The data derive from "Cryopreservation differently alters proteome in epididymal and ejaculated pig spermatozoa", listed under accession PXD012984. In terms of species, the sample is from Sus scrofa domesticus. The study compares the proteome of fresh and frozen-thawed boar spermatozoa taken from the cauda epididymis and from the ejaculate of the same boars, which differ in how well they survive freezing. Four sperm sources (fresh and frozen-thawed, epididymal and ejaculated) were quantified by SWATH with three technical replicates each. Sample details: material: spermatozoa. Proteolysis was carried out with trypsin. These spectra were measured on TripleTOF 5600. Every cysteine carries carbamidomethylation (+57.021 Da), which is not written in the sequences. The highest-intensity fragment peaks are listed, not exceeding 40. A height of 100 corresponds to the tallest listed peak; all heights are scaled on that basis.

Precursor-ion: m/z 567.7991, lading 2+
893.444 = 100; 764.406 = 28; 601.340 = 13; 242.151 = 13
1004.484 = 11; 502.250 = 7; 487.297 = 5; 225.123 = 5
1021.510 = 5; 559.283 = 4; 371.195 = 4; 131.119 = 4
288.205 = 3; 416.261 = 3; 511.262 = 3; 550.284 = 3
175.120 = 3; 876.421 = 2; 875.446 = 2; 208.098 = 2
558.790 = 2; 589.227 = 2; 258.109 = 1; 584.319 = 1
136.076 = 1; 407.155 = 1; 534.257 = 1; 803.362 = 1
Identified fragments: y1 175.120 | y2 288.205 | y3 416.261 | y4 487.297 | y5 601.340 | y6 764.406 | y7 893.444 | y8 1021.510 | y8 2+ 511.262 | b2 242.151 | b3 371.195 | b4 534.257 | y5-NH3 584.319 | y7-H2O 875.446 | y7-NH3 876.421 | y8-NH3 1004.484 | y8-H2O 2+ 502.250 | b2-NH3 225.123 | parent-H2O 2+ 558.790 | parent-NH3 2+ 559.283 | int(QE) 258.109 | int(EYN) 407.155 | immonium Y 136.076
ID: LQEYNAQLR 99%
PTMs: none
Formula: C49H79N15O16
Calculated mass: 1133.5829 Da
Precursor mass error: +0.6 ppm
Explained intensity: 95%
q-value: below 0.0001
Order taken from the database: none